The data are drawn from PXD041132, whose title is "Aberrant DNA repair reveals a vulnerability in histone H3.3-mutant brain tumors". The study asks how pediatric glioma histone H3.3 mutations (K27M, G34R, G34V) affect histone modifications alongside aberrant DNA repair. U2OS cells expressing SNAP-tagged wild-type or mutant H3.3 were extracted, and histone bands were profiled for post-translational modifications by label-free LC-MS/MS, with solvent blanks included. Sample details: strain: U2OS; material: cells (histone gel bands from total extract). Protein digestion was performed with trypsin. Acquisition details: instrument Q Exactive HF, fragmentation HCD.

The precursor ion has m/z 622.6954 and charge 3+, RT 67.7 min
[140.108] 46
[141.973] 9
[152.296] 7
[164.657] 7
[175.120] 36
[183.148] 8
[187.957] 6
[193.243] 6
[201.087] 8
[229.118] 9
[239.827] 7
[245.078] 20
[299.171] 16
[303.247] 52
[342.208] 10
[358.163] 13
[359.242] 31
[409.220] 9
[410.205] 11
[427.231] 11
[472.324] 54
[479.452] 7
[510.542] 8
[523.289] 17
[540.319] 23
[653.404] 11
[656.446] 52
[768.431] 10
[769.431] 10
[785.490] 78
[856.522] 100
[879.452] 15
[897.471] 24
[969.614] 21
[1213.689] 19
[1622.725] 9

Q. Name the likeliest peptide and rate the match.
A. QAVQILDELAEK[Propionyl]LK[Propionyl]R
How sure: 0.90

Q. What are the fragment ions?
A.
175.120 → y1+
359.242 → y2+
472.324 → y3+
656.446 → y4+
785.490 → y5+
856.522 → y6+
969.614 → y7+
1213.689 → y9+
299.171 → b3+
427.231 → b4+
540.319 → b5+
653.404 → b6+
768.431 → b7+
897.471 → b8+
342.208 → y2-NH3+
409.220 → b4-H2O+
410.205 → b4-NH3+
523.289 → b5-NH3+
879.452 → b8-H2O+
201.087 → internal-AE
229.118 → internal-LD
245.078 → internal-DE
358.163 → internal-LDE
769.431 → b7+ isotope